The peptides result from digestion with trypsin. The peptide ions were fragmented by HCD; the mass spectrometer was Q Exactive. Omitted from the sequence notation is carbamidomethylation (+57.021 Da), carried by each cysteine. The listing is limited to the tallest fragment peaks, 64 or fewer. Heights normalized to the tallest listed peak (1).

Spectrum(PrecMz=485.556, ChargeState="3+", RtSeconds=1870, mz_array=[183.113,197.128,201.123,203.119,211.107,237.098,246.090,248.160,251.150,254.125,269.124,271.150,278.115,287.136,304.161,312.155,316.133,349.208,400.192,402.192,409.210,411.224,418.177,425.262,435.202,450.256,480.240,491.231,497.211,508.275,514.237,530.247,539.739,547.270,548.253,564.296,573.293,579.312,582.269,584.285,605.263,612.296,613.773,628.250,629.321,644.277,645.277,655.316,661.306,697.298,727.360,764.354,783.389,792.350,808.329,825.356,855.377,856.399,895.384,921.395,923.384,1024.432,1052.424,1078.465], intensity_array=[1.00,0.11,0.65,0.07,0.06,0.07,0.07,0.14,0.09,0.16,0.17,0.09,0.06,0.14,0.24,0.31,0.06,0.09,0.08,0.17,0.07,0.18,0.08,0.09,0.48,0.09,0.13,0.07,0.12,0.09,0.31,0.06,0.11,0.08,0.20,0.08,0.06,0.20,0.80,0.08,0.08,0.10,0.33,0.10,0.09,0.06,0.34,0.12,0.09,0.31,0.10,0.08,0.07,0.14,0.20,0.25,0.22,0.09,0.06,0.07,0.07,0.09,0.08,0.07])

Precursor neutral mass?
From (m/z − 1.00728) × 3 we get 1453.646 Da.

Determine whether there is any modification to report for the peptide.
The answer is no.

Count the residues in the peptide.
11 residues.

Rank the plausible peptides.
EVMNRQDFMER
Probability: 0.99

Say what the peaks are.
[(304.161, "y2"), (435.202, "y3"), (582.269, "y4"), (697.298, "y5"), (825.356, "y6"), (491.231, "y7^2"), (548.253, "y8^2"), (613.773, "y9^2"), (287.136, "y2-NH3"), (418.177, "y3-NH3"), (808.329, "y6-NH3"), (1078.465, "y8-NH3"), (539.739, "y8-NH3^2"), (605.263, "y9-NH3^2"), (211.107, "b2-H2O"), (612.296, "b5-H2O"), (855.377, "b7-H2O"), (201.123, "a2"), (246.090, "MN internal"), (271.150, "NR internal"), (400.192, "RQD internal"), (402.192, "MNR internal"), (514.237, "NRQD internal"), (530.247, "MNRQ internal")]
Likely co-fragmented peptide: VPVDPAM(+15.99)YNTTTK/3 at m/z 484.91, with b2 197.128, y2 248.160, y3 349.208, b4 411.224, y4 450.256, b5 508.275, y5 564.296, b6 579.312, y6 727.360